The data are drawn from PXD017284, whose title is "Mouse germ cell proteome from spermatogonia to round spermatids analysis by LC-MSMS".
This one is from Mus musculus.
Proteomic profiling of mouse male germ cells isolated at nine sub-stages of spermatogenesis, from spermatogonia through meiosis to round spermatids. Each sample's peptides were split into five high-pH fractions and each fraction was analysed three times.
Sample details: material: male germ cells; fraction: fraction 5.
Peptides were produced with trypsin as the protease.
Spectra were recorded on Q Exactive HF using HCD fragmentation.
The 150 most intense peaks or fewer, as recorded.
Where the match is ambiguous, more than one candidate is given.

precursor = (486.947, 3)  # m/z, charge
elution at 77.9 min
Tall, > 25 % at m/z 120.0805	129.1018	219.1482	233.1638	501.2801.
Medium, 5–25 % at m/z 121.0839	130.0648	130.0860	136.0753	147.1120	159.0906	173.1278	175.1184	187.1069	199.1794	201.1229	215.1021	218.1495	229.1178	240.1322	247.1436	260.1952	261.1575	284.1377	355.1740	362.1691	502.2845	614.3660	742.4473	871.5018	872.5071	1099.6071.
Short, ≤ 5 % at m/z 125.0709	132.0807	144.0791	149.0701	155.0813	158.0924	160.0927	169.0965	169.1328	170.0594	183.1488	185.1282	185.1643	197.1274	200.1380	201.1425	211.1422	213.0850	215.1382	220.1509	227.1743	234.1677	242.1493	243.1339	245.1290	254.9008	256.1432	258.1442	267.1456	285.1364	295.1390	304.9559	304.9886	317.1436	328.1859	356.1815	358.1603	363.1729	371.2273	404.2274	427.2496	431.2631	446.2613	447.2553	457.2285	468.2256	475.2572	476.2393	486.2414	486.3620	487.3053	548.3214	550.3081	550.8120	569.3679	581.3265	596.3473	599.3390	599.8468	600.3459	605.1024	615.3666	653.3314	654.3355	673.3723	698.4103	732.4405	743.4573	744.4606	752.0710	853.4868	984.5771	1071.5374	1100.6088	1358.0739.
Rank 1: IFVDIEKLPWAK
Certainty: firm, 99%
Modifications: none
Formula: C72H111N15O17
Monoisotopic mass: 1457.8282 Da
Share of listed intensity explained: 78%
Backbone bonds with an ion: 11 of 11
Protein match: Glycogen phosphorylase, liver form (Pygl, Q9ET01)
Protein positions: 353-364
Organism: Mus musculus
Neutral mass: 1457.819 Da
Peak labels: 120.0805 imm. F, 501.2801 y4, 129.1018 y1-H2O, 219.1482 internal-FV-CO, 233.1638 a2, 201.1229 y2-NH3, 147.1120 y1, 362.1691 internal-FVD, 130.0860 y1-NH3, 871.5018 y7, 218.1495 y2, 159.0906 imm. W, 502.2845 y4 13C, 1099.6071 y9, 614.3660 y5, 187.1069 internal-VD-CO, 247.1436 internal-FV, 742.4473 y6, 261.1575 b2, 240.1322 internal-EK-H2O, 355.1740 internal-PWA, 121.0839 imm. F 13C, 284.1377 internal-PW, 872.5071 y7 13C, 215.1021 internal-VD, 229.1178 internal-DI, 1100.6088 y9 13C, 371.2273 internal-IEK, 215.1382 internal-IE-CO, 358.1603 internal-DIE, 743.4573 y6 13C, 220.1509 internal-FV-CO 13C, 404.2274 y3, 200.1380 y2-H2O, 243.1339 internal-IE, 984.5771 y8, 550.8120 y9++ 13C, 256.1432 internal-PW-CO, 328.1859 internal-VDI, 363.1729 internal-FVD 13C, 673.3723 y11++, 853.4868 y7-H2O, 550.3081 y9++, 258.1442 internal-EK, 234.1677 a2 13C, 447.2553 a4, 183.1488 internal-LP-CO, 615.3666 y5 13C, 475.2572 b4, 744.4606 y6 13C2, 211.1422 internal-LP, 457.2285 internal-VDIE, 160.0927 imm. W 13C, 427.2496 y7-H2O++